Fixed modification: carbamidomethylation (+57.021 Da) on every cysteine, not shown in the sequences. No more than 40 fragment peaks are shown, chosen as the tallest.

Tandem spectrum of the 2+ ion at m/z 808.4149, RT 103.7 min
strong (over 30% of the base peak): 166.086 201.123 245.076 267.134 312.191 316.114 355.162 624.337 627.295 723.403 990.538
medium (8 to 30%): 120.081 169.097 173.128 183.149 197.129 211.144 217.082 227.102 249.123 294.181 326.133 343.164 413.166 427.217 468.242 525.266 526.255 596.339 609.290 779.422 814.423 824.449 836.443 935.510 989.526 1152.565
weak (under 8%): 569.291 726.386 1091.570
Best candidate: DEAPLTPEQLGVVTF (confidence 99%)
Monoisotopic mass: 1614.8141 Da
Error: +0.7 ppm
Intensity explained: 76%
Backbone bonds with an ion: 7 of 14
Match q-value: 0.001
Species: Sordaria macrospora
Precursor neutral mass: 1614.815 Da
Cleavage: one end was not made by the enzyme
Order not shown by the fragments: D1-E2, P7-V13
Labelled peaks: {"166.086": "y1", "267.134": "y2", "989.526": "y9", "245.076": "b2", "316.114": "b3", "413.166": "b4", "526.255": "b5", "627.295": "b6", "249.123": "y2-H2O", "609.290": "b6-H2O", "217.082": "a2", "169.097": "internal AP", "173.128": "internal VT-CO", "183.149": "internal PL-CO", "201.123": "internal VT", "211.144": "internal PL", "227.102": "internal PE", "294.181": "internal PLT-H2O", "312.191": "internal PLT", "355.162": "internal PEQ", "468.242": "internal PEQL", "525.266": "internal PEQLG", "624.337": "internal PEQLGV", "120.081": "imm F"}

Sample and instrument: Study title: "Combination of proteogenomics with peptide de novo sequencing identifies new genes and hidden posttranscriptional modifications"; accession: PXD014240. The material is from Sordaria macrospora. The sample: strain: R19027 (wild type); genotype: wild type; genome: PRJNA391581; material: mycelium; time: 7 days; medium: BMM liquid medium; method: trypsin digestion, pH 8. The proteins had been digested by trypsin.